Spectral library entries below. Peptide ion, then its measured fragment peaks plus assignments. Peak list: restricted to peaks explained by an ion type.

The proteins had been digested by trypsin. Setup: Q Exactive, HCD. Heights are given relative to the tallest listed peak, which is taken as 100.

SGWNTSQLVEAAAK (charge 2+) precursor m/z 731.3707
- 101.071 3 Q immonium
- 102.055 2 E immonium
- 117.066 1 a2
- 129.102 14 y1-H2O
- 130.086 6 y1-NH3
- 143.081 3 internal-AA
- 145.061 3 b2
- 147.113 11 y1
- 159.092 100 W immonium
- 183.076 1 internal-EA-H2O
- 185.165 2 internal-LV-CO
- 198.087 2 internal-NT-H2O
- 200.139 1 y2-H2O
- 201.087 1 internal-EA
- 201.124 2 y2-NH3
- 213.160 3 internal-LV
- 216.098 10 internal-NT
- 216.113 3 internal-GW-CO
- 218.150 11 y2
- 229.118 2 internal-VE
- 244.108 7 internal-GW
- 272.124 2 internal-EAA
- 289.187 8 y3
- 300.155 2 internal-VEA
- 301.129 7 internal-WN
- 313.129 2 b3-H2O
- 329.182 3 internal-SQL
- 331.140 12 b3
- 343.161 1 internal-EAAA
- 358.152 2 internal-GWN
- 360.224 15 y4
- 371.192 1 internal-VEAA
- 402.177 2 internal-WNT
- 413.239 1 internal-LVEA
- 428.156 1 b4-NH3
- 428.251 2 internal-SQLV
- 430.230 1 internal-TSQL
- 445.184 5 b4
- 471.257 2 y5-H2O
- 489.267 15 y5
- 500.277 1 y10-H2O++
- 528.223 2 b5-H2O
- 529.205 2 b5-NH3
- 546.230 3 b5
- 557.298 4 y11-H2O++
- 588.336 12 y6
- 650.832 1 y12-NH3++
- 701.420 10 y7
- 722.858 1 p-NH3++
- 723.354 1 p-NH3++ isotope
- 812.454 2 y8-NH3
- 829.478 8 y8
- 857.381 1 b8-NH3
- 916.510 18 y9
- 999.545 2 y10-H2O
- 1017.558 13 y10
- 1102.510 2 b10
- 1113.588 3 y11-H2O
- 1114.580 6 y11-NH3
- 1131.600 14 y11
Reliability: 99%

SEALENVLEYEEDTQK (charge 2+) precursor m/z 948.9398
- 136.076 4 Y immonium
- 147.113 5 y1
- 157.134 9 internal-AL-CO
- 185.129 10 internal-AL
- 186.124 5 internal-NV-CO
- 189.087 20 a2
- 199.071 4 b2-H2O
- 201.087 4 internal-EA
- 214.119 6 internal-NV
- 215.139 3 internal-LE-CO
- 217.082 70 b2
- 226.082 2 internal-EN-H2O
- 230.113 3 internal-TQ
- 243.134 11 internal-LE
- 244.093 9 internal-EN
- 245.077 2 internal-ED
- 257.161 5 y2-H2O
- 258.145 7 y2-NH3
- 270.108 9 b3-H2O
- 275.171 6 y2
- 288.119 100 b3
- 293.113 5 internal-EY
- 314.171 9 internal-EAL
- 325.150 4 internal-ENV-H2O
- 327.202 3 internal-NVL
- 328.114 5 internal-EDT-H2O
- 343.161 6 internal-ENV
- 346.125 4 internal-EDT
- 357.177 10 internal-LEN
- 373.208 9 a4
- 376.219 23 y3
- 383.192 6 b4-H2O
- 401.203 14 b4
- 422.157 4 internal-EYE
- 428.214 4 internal-ALEN
- 456.246 7 internal-LENV
- 473.236 3 y4-H2O
- 491.246 20 y4
- 502.251 4 a5
- 512.236 8 b5-H2O
- 530.246 8 b5
- 535.241 2 internal-LEYE
- 537.183 3 internal-YEED
- 602.279 6 y5-H2O
- 620.288 20 y5
- 626.278 3 b6-H2O
- 627.261 13 b6-NH3
- 644.288 6 b6
- 715.361 2 a7
- 725.343 5 b7-H2O
- 726.330 8 b7-NH3
- 731.319 5 y6-H2O
- 743.356 18 b7
- 749.330 22 y6
- 894.382 4 y7-H2O
- 912.394 43 y7
- 1023.428 11 y8-H2O
- 1041.437 43 y8
- 1136.507 6 y9-H2O
- 1154.522 84 y9
- 1253.591 20 y10
- 1350.606 4 y11-NH3
- 1367.633 31 y11
- 1478.667 7 y12-H2O
- 1496.675 26 y12
- 1609.758 5 y13
- 1680.792 3 y14
Reliability: 99%

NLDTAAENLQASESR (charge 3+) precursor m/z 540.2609
- 112.087 5 R-NH3 immonium
- 115.087 4 internal-AA-CO
- 143.081 4 internal-AA
- 145.097 6 internal-TA-CO
- 155.081 5 internal-TA-H2O
- 157.108 12 y1-H2O
- 158.092 12 y1-NH3
- 173.092 12 internal-TA
- 175.119 39 y1
- 189.087 7 internal-DT-CO
- 199.071 16 internal-DT-H2O
- 200.139 66 a2
- 201.087 8 internal-AE
- 211.107 8 b2-NH3
- 217.082 11 internal-DT
- 226.082 7 internal-EN-H2O
- 228.134 27 b2
- 242.149 6 internal-LQ
- 244.092 6 internal-EN
- 245.124 8 y2-NH3
- 262.151 45 y2
- 270.108 18 internal-DTA-H2O
- 288.119 8 internal-DTA
- 315.129 8 internal-AEN
- 330.159 10 y6-H2O++
- 339.166 7 y6++
- 343.160 6 b3
- 359.156 6 internal-DTAA
- 391.193 8 y3
- 426.196 5 b4-H2O
- 428.214 4 internal-AENL
- 444.209 7 b4
- 478.225 35 y4
- 497.234 6 b5-H2O
- 515.247 7 b5
- 531.253 5 y5-H2O
- 549.262 100 y5
- 568.273 4 b6-H2O
- 569.257 6 b6-NH3
- 586.282 10 b6
- 659.305 8 y6-H2O
- 660.294 20 y6-NH3
- 677.320 56 y6
- 715.324 10 b7
- 790.404 9 y7
- 812.342 4 b8-NH3
- 829.366 6 b8
- 904.445 10 y8
- 1033.490 6 y9
- 1104.521 5 y10
Reliability: 99%

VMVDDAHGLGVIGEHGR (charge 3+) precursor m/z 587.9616
- 157.108 2 y1-H2O
- 175.119 8 y1
- 195.087 7 internal-HG
- 203.121 100 a2
- 209.103 8 internal-AH
- 215.102 2 internal-VD
- 231.061 1 internal-DD
- 231.116 35 b2
- 232.140 10 y2
- 266.124 3 internal-AHG
- 278.136 5 y5++
- 302.097 2 internal-DDA
- 308.171 3 internal-HGL
- 324.130 5 internal-DAH
- 330.129 8 internal-VDD
- 334.677 5 y6++
- 352.172 3 y3-NH3
- 369.199 26 y3
- 381.151 3 internal-DAHG
- 439.156 6 internal-DDAH
- 461.170 2 internal-MVDD
- 498.240 5 y4
- 511.259 3 y15+++
- 555.263 48 y5
- 557.300 3 y11-H2O++
- 566.304 38 y11++
- 601.823 13 y12++
- 651.321 3 y6-NH3
- 659.336 13 y13++
- 668.346 29 y6
- 707.843 3 y14-H2O++
- 708.331 11 y14-NH3++
- 716.849 20 y14++
- 757.379 7 y15-H2O++
- 766.384 40 y15++
- 822.897 3 y16-H2O++
- 824.436 42 y8
- 831.903 14 y16++
- 937.519 18 y9
- 977.515 5 y10-NH3
- 994.542 69 y10
- 995.456 6 b10
- 1094.526 1 b11
- 1131.601 11 y11
Reliability: 99%